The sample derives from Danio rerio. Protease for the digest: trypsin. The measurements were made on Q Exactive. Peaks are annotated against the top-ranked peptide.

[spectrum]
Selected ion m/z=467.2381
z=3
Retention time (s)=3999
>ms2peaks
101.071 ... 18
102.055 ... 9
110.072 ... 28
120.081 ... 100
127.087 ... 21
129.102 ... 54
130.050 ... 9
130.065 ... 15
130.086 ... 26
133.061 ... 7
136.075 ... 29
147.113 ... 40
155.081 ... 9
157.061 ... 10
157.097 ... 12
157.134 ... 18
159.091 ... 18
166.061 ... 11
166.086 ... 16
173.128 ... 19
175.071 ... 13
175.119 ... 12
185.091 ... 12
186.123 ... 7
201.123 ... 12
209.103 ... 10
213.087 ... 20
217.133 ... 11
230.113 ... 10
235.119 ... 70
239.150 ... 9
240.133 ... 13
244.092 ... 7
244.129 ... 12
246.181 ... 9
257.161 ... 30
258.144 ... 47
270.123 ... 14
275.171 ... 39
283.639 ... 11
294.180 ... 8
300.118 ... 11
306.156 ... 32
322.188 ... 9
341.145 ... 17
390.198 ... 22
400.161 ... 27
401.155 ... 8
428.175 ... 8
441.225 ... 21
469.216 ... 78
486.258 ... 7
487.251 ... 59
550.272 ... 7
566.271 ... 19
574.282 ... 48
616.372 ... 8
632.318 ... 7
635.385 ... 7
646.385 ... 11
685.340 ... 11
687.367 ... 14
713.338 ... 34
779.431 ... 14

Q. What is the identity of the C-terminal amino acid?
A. Lysine, i.e. K.

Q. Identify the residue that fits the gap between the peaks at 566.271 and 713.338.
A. Gap 147.067: phenylalanine (F), residue mass 147.068.

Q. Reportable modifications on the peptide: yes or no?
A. No, there is none to report.

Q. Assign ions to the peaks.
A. 120.081 immonium F | 469.216 b4 | 235.119 b2 | 487.251 y4 | 129.102 y1-H2O | 574.282 y5 | 258.144 y2-NH3 | 147.113 y1 | 275.171 y2 | 713.338 b6 | 306.156 b3 | 257.161 y2-H2O | 136.075 immonium Y | 110.072 immonium H | 130.086 y1-NH3 | 390.198 y3 | 441.225 a4 | 213.087 internal-PD | 173.128 internal-LS-CO | 566.271 b5 | 101.071 immonium Q | 341.145 internal-PDQ | 687.367 y6 | 157.097 internal-SP-CO | 244.129 y4++ | 201.123 internal-LS | 185.091 internal-SP | 300.118 internal-SPD | 283.639 b5++ | 685.340 a6 | 209.103 internal-HA | 428.175 internal-SPDQ | 244.092 internal-DQ

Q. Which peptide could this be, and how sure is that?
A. PHAYPFLSPDQK (99%)

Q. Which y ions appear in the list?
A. y1, y2, y3, y4, y5 and y6.

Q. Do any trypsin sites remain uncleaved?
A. Count: 0.

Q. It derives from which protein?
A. Fructose-bisphosphate aldolase (aldoab, Q6P043), residues 2 to 13.